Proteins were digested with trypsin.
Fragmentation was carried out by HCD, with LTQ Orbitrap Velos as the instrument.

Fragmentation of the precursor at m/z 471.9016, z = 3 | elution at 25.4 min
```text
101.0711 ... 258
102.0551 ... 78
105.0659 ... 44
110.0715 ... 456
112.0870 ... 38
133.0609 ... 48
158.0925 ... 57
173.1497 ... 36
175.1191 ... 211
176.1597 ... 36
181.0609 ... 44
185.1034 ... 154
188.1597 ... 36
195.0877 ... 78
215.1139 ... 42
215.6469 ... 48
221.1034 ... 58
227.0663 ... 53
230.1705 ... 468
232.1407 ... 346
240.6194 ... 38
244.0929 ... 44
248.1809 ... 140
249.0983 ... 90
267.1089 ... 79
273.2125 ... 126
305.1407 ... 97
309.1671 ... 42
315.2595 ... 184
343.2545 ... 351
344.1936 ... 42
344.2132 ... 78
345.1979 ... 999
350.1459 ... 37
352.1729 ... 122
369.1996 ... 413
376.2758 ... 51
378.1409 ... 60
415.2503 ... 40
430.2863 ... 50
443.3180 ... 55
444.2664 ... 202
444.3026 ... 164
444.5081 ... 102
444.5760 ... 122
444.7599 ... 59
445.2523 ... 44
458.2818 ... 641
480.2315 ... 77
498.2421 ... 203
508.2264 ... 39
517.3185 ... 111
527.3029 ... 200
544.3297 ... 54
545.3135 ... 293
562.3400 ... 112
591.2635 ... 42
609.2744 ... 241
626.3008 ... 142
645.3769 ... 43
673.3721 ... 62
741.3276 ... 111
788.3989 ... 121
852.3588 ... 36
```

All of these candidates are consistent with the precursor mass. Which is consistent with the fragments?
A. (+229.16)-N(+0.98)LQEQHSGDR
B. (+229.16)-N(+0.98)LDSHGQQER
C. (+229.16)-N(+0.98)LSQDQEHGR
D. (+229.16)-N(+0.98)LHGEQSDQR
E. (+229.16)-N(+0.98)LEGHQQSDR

Answer: C
Totals of matched b and y ions: 3 for A, 3 for B, 12 for C, 3 for D and 3 for E.

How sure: 99%
Ions assigned: 101.0711 [imm. Q] | 102.0551 [imm. E] | 110.0715 [imm. H] | 112.0870 [imm. R-17] | 158.0925 [y1-17] | 175.1191 [y1] | 185.1034 [y3^2] | 195.0877 [HG internal] | 215.1139 [y2-17] | 230.1705 [intact tag] | 232.1407 [y2] | 240.6194 [y4-18^2] | 244.0929 [QD internal] | 249.0983 [EH-18 internal] | 267.1089 [EH internal] | 305.1407 [y5-17^2] | 345.1979 [b1] | 352.1729 [y3-17] | 369.1996 [y3] | 430.2863 [a2] | 458.2818 [b2] | 480.2315 [y4-18] | 498.2421 [y4] | 517.3185 [a3] | 527.3029 [b3-18] | 545.3135 [b3] | 609.2744 [y5-17] | 626.3008 [y5] | 645.3769 [a4] | 673.3721 [b4] | 741.3276 [y6] | 788.3989 [b5] | 852.3588 [y7-17]